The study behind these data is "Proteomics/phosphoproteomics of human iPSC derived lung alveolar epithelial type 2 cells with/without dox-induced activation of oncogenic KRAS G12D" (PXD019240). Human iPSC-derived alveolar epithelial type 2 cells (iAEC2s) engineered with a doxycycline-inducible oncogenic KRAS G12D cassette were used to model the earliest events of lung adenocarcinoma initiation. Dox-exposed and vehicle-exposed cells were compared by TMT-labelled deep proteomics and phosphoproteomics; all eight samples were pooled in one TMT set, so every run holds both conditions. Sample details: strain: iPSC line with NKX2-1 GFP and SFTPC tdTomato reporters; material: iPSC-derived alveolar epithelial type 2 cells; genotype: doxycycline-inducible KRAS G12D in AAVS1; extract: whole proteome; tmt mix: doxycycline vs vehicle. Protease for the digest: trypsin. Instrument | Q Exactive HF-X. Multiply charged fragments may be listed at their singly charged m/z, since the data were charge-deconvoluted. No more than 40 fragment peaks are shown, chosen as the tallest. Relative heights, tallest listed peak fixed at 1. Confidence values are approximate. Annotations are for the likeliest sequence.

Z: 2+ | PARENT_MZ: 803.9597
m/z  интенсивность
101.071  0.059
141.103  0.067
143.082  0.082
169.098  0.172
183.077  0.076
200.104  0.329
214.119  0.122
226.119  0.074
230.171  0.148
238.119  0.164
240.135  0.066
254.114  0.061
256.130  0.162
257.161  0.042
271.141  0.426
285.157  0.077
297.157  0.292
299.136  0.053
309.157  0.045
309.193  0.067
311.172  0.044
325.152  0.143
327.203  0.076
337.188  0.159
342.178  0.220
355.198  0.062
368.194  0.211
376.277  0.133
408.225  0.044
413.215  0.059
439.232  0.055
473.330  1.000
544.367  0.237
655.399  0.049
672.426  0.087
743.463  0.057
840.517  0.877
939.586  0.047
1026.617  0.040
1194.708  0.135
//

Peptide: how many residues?
Residues: 15.

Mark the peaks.
376.277,y1
473.330,y2
544.367,y3
672.426,y4
743.463,y5
840.517,y6
939.586,y7
1026.617,y8
1194.708,y10
200.104,b2
271.141,b3
342.178,b4
413.215,b5
655.399,y4-NH3
183.077,b2-NH3
254.114,b3-NH3
325.152,b4-NH3
141.103,internal AP-CO
143.082,internal AA
169.098,internal AP
214.119,internal AAA
238.119,internal PAS-H2O
240.135,internal AAP
256.130,internal PAS
297.157,internal PAQ
311.172,internal AAAP
355.198,internal PASV
368.194,internal PAQA
101.071,imm(Q)
230.171,cleaved tag

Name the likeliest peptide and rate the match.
{"AQAAAPASVPAQAPK[TMT6plex]": "99%"}

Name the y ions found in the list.
y1, y2, y3, y4, y5, y6, y7, y8 and y10.

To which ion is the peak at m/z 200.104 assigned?
Identity of m/z 200.104: b2 - the first 2 residues (AQ), charge 1+.

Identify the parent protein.
Large ribosomal subunit protein eL29 (RPL29, P47914), residues 135 to 149.

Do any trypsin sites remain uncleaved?
No missed sites.